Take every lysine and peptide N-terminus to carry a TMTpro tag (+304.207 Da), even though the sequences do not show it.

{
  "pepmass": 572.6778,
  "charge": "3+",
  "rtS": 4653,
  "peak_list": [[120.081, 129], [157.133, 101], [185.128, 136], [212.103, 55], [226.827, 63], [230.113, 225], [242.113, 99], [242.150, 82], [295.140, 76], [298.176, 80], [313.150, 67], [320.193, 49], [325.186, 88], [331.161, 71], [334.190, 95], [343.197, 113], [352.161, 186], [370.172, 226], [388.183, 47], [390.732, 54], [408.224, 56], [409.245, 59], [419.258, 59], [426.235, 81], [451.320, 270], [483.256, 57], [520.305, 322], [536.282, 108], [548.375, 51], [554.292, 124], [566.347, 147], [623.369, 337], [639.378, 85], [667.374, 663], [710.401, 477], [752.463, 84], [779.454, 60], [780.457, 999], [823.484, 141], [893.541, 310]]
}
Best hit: NTFLIISGDK
How sure: 99%
Elemental formula: C66[13C]14H132N14[15N]4O22
Monoisotopic mass: 1715.0115 Da
Error: +0.1 ppm
Source protein: Putative transcriptional regulator (Bd3465, Q6MHS5)
Position in protein: 9-18
Species: Bdellovibrio bacteriovorus
Order taken from the database: none
Peak labels: 780.457 [b4], 667.374 [b3], 710.401 [y4], 623.369 [y3], 520.305 [b2], 893.541 [b5], 451.320 [y1], 566.347 [y2], 823.484 [y5], 120.081 [F immonium], 639.378 [a3], 752.463 [a4], 419.258 [b1]

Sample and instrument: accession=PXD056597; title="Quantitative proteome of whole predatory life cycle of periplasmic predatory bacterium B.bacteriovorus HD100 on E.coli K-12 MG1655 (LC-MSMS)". Source species: Bdellovibrio bacteriovorus HD100. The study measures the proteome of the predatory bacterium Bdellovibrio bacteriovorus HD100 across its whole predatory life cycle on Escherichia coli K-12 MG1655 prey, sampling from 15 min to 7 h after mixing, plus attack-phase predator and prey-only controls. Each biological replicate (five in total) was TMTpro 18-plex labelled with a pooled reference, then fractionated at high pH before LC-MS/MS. The sample: strain: HD100 and K-12 MG1655; material: cell pellet; genotype: wild type; medium: Ca/HEPES buffer. Digested with trypsin. Spectra from Orbitrap Fusion Lumos.